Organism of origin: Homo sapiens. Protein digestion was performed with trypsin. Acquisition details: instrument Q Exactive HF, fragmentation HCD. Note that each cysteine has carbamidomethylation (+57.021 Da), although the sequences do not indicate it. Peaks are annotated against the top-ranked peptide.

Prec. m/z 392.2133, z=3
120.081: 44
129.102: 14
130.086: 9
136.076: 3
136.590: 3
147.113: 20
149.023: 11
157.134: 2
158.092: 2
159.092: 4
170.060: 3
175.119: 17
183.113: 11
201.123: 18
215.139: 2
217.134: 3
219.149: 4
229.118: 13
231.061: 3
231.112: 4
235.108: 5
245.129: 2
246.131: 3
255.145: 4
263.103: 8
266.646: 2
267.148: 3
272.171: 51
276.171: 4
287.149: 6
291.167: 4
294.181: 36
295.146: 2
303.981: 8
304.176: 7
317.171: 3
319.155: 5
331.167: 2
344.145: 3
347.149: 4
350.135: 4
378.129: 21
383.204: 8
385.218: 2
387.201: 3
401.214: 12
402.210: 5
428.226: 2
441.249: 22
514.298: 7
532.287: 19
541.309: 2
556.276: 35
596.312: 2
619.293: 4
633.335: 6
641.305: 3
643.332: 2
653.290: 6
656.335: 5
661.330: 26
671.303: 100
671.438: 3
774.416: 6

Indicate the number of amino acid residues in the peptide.
Residue count: 9.

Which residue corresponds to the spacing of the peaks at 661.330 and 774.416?
The distance between the peaks is 113.086, which fits the residue mass of leucine or isoleucine (L/I), 113.084.

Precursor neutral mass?
From (m/z − 1.00728) × 3 we get 1173.618 Da.

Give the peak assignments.
y1 +R at 175.119; y2 +P at 272.171; y2(2+) at 136.590; y3 +E at 401.214; y4 +L at 514.298; b2 +FR at 304.176; b4 +ID at 532.287; b4(2+) at 266.646; b5 +E at 661.330; b5(2+) at 331.167; b6 +L at 774.416; y1-NH3 at 158.092; y2-NH3 at 255.145; y3-H2O at 383.204; b2-NH3 at 287.149; a5 at 633.335; int(RID) at 385.218; imm(F) at 120.081

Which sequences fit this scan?
FRIDELEPR, 99%